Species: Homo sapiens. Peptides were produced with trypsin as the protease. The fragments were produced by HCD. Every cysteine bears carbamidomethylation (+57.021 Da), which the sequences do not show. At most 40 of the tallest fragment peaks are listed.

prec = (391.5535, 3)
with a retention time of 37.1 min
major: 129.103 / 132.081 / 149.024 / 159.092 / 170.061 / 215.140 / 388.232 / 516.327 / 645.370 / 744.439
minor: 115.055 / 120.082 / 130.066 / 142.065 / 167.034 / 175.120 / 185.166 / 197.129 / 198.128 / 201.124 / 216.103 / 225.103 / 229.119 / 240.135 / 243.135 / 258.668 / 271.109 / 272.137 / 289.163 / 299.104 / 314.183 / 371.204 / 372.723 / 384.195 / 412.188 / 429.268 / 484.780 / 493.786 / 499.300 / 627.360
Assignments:
175.12,y1 +R
289.16,y2 +N
388.23,y3 +V
516.33,y4 +K
258.67,y4(2+)
645.37,y5 +E
744.44,y6 +V
372.72,y6(2+)
429.27,y7(2+) +L
493.79,y8(2+) +E
272.14,y2-NH3
371.20,y3-NH3
499.30,y4-NH3
627.36,y5-H2O
314.18,y5-H2O(2+)
484.78,y8-H2O(2+)
201.12,int(VE-CO)
215.14,int(EL-CO)
229.12,int(VE)
243.14,int(EL)
159.09,W immonium
Leading candidate: WELVEKVNR, probability 99%
Modifications: none | Monoisotopic mass: 1171.6350 Da | Precursor mass error: +3.2 ppm | Explained intensity: 54% | Backbone bonds with an ion: 8 of 8 | Taxon: Homo sapiens | Precursor neutral mass: 1171.639 Da